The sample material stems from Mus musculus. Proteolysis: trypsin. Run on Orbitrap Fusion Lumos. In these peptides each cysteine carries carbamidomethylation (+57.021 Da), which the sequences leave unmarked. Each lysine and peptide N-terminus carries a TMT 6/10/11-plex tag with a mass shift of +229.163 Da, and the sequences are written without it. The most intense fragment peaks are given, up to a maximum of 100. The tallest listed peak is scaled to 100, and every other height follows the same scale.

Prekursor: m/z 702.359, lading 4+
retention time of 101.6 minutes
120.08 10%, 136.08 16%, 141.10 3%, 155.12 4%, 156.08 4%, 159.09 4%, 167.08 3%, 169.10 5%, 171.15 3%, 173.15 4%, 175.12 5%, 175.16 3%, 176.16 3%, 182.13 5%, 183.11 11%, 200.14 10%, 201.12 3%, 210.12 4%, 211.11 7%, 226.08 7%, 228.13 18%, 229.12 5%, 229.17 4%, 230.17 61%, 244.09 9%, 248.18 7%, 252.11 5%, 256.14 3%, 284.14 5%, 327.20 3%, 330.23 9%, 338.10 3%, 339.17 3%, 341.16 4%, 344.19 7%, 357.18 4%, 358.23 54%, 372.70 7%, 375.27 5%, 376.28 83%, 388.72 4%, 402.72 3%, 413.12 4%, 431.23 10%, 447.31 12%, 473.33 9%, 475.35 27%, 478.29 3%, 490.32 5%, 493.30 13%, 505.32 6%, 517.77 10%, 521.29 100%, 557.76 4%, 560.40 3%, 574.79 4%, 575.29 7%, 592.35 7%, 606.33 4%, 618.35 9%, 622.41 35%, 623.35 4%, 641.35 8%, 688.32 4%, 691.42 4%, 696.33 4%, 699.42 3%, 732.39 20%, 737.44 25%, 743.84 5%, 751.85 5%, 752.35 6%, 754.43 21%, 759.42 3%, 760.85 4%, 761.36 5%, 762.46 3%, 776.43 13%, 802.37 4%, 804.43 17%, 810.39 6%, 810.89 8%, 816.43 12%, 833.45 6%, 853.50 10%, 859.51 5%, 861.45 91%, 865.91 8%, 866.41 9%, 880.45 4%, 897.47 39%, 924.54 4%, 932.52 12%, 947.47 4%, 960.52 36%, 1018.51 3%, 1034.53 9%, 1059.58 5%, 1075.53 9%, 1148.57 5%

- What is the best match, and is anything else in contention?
  #1 QYPWGVVQVENENHCDFVK [99%]

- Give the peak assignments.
  376.28	y1
475.35	y2
622.41	y3
737.44	y4
897.47	y5
1034.53	y6
517.77	y6++
1148.57	y7
574.79	y7++
696.33	y9++
760.85	y10++
810.39	y11++
358.23	b1
521.29	b2
618.35	b3
804.43	b4
861.45	b5
960.52	b6
1059.58	b7
880.45	y5-NH3
751.85	y10-H2O++
752.35	y10-NH3++
865.91	y12-NH3++
330.23	a1
493.30	a2
776.43	a4
833.45	a5
932.52	a6
200.14	internal VQ-CO
201.12	internal VE-CO
211.11	internal VE-H2O
226.08	internal EN-H2O
228.13	internal VQ
229.12	internal VE
244.09	internal EN
252.11	internal NH
256.14	internal PW-CO
284.14	internal PW
327.20	internal VVQ
339.17	internal QVE-H2O
341.16	internal PWG
357.18	internal QVE
413.12	internal HCD
120.08	F immonium
136.08	Y immonium
159.09	W immonium
230.17	tag ion
761.36	y10++ isotope
810.89	y11++ isotope
866.41	y12-NH3++ isotope

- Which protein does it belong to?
  Septin-8 (Septin8, Q8CHH9), residues 257 to 275; the same sequence is also encoded elsewhere (other genes: 1).